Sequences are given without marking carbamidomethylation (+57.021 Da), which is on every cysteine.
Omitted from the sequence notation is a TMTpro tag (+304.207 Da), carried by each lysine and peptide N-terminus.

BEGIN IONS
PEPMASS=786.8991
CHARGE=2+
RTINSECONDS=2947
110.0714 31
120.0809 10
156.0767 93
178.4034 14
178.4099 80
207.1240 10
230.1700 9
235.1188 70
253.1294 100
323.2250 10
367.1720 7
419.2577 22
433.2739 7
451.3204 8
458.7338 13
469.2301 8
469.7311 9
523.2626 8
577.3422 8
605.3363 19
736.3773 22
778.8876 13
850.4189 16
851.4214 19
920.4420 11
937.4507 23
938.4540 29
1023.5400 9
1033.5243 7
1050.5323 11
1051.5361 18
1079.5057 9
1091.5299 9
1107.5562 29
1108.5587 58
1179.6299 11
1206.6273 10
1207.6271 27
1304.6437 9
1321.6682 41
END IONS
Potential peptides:
1. NWMNSLGVNPH - 0.99
Molecular formula: C63[13C]7H106N18[15N]2O19S
Theoretical neutral mass: 1571.7839 Da
Error: -0.2 ppm
Protein match: Plastin-3 (PLS3, P13797)
Protein positions: 405-415
Organism: Homo sapiens
Precursor neutral mass: 1571.784 Da
Cleavage: one end was not made by the enzyme
Fragment matches:
- immonium H, 110.0714
- y1, 156.0767
- y2-H2O, 235.1188
- y2, 253.1294
- y3, 367.1720
- b1, 419.2577
- y5, 523.2626
- a2, 577.3422
- b2, 605.3363
- b3, 736.3773
- b4, 850.4189
- b5, 937.4507
- b6, 1050.5323
- b7, 1107.5562
- b8, 1206.6273

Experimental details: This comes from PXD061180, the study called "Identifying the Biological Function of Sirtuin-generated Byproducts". Sampled organism(s): Homo sapiens. Conditions of this sample: strain: HCT116; material: cell lysate; extract: soluble fraction after 48-58 °C heat gradient; multiplexed treatments: water control, O-acetyl-ADP-ribose, ADP-ribose, nicotinamide, NAD, AMP (1 mM each). The digest was prepared with trypsin. Recorded with HCD fragmentation (instrument: Orbitrap Fusion Lumos).